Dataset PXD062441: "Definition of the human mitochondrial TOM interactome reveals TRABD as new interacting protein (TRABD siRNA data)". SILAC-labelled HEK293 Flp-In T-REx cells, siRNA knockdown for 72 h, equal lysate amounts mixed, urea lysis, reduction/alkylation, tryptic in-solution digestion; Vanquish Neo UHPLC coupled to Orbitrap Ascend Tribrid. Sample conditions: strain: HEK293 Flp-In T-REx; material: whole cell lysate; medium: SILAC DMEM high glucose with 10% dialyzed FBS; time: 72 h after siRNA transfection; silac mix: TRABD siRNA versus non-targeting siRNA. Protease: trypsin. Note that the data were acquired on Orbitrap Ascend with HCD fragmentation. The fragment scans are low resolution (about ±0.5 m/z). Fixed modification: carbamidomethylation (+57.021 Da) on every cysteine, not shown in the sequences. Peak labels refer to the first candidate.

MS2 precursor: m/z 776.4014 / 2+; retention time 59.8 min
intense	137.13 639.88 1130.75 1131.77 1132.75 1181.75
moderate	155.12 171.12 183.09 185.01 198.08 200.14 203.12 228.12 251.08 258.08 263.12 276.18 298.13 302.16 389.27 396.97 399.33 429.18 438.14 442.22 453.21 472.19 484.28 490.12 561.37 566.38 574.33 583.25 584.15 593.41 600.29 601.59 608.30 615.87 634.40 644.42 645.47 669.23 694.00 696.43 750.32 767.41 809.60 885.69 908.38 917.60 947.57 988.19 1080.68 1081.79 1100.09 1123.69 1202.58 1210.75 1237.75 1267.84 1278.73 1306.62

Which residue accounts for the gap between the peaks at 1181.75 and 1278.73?
Gap of 96.98 observed, consistent with residue mass 97.05 for proline (P).

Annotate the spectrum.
[(155.12, "y1+ +K[Label:13C(6)15N(2)]"), (583.25, "y5+"), (696.43, "y6+ +L"), (809.60, "y7+ +L"), (1080.68, "y10+ +GDV"), (1181.75, "y11+ +T"), (1278.73, "y12+ +P"), (639.88, "y12++"), (203.12, "b2+ +SD"), (472.19, "b5+ +APT"), (644.42, "b7+ +GD"), (137.13, "y1-H2O+"), (566.38, "y5-NH3+"), (185.01, "b2-H2O+"), (767.41, "p-H2O++"), (1081.79, "y10+ iso1")]

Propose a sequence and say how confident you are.
#1 SDAPTGDVLLDEALK[Label:13C(6)15N(2)]: firm

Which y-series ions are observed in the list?
y1, y5, y6, y7, y10, y11 and y12.